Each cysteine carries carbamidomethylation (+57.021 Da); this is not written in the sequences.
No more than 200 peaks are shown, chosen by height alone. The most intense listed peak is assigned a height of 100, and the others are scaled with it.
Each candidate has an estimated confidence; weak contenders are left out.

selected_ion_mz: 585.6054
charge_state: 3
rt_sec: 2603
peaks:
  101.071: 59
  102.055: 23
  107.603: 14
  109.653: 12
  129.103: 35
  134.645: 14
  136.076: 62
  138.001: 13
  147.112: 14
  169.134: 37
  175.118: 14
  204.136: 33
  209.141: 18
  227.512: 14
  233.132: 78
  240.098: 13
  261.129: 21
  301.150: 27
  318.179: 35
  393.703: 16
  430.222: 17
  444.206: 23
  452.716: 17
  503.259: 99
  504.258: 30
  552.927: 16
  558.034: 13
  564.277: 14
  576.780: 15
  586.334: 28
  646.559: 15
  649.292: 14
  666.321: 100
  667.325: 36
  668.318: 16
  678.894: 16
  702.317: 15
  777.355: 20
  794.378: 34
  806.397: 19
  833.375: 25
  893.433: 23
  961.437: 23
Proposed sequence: M[Oxidation]LGKEEEQQYGQNGK
P(correct): 99%
Modifications: oxidation on M1 | Chemical formula: C72H115N21O28S | Matched intensity: 66% | Bonds covered: 8 of 14 | Protein's organism: Saccharomyces cerevisiae
Assignments: 101.071 (Imm-Q); 102.055 (Imm-E); 129.103 (y1-H2O); 136.076 (Imm-Y); 147.112 (y1); 204.136 (y2); 233.132 (a2); 261.129 (b2); 301.150 (y3-NH3); 318.179 (y3); 503.259 (y5); 504.258 (y5 isotope); 564.277 (parent-CH4SO^3); 649.292 (y6-NH3); 666.321 (y6); 667.325 (y6 isotope); 777.355 (y7-NH3); 794.378 (y7); 833.375 (b7); 961.437 (b8)

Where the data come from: Taxonomy: Saccharomyces cerevisiae. The study asks how assembly of respiratory complex IV and ATP synthase (complex V) is coordinated in yeast mitochondria, identifying the protein Mra1 as a brake on complex IV assembly. Mitochondria from wild-type and knockout yeast were analysed by complexome profiling (blue-native gel slices) and by differential label-free proteomics of triplicate mitochondrial preparations. Sample conditions: material: mitochondria. The proteins had been digested by trypsin. Data were collected on Orbitrap Exploris 480.